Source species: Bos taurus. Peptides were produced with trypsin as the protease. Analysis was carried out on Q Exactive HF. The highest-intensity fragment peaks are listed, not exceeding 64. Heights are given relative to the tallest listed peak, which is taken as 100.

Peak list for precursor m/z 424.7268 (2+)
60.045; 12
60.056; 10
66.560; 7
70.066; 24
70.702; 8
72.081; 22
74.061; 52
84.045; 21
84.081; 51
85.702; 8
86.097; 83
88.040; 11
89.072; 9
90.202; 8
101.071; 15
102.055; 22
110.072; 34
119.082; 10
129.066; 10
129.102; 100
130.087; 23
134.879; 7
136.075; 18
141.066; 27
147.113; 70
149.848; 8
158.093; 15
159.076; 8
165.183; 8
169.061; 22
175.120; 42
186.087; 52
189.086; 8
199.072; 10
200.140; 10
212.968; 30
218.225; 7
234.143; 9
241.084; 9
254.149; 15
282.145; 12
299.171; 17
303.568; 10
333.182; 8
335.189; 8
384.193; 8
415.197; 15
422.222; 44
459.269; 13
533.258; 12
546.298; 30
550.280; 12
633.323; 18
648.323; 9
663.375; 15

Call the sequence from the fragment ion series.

Taking the precursor at m/z 424.7268 with its charge of 2+, we get a neutral mass of 847.439 Da.

Take water plus a proton (19.018) as the start and read the y series from the C-terminus:
y1 147.113: +128.095 = K
y2 234.143: +87.030 = S
y3 335.189: +101.046 = T
y4 422.222: +87.033 = S
y5 550.280: +128.058 = Q
y6 663.375: +113.095 = L/I
Intact peptide (MH+) less the final y ion: 185.07 = perhaps A + N, or G + Q (order unknown)

b series, reading in from the N-terminus, initial value a proton (1.007):
b2 186.087: +185.080 = perhaps A + N, or G + Q (order unknown)
b3 299.171: +113.084 = L/I

So far the sequence reads [185.080]LQSTSK, with masses in place of the unread parts. L stands for leucine or isoleucine, which have the same mass.

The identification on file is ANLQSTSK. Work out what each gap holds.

185.080 Da is AN, whose residues add up to 185.080.
The peptide's calculated mass is 847.440 Da.

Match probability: 99%
Fragment ions: Imm-S (60.045); Imm-T (74.061); Imm-Q-NH3 (84.045); Imm-K-NH3 (84.081); Imm-L/I (86.097); Imm-Q (101.071); y1-H2O (129.102); y1-NH3 (130.087); y1 (147.113); a2 (158.093); b2-NH3 (169.061); b2 (186.087); y2 (234.143); b3-NH3 (282.145); b3 (299.171); y3 (335.189); y4 (422.222); y5-NH3 (533.258); y5 (550.280); y6 (663.375)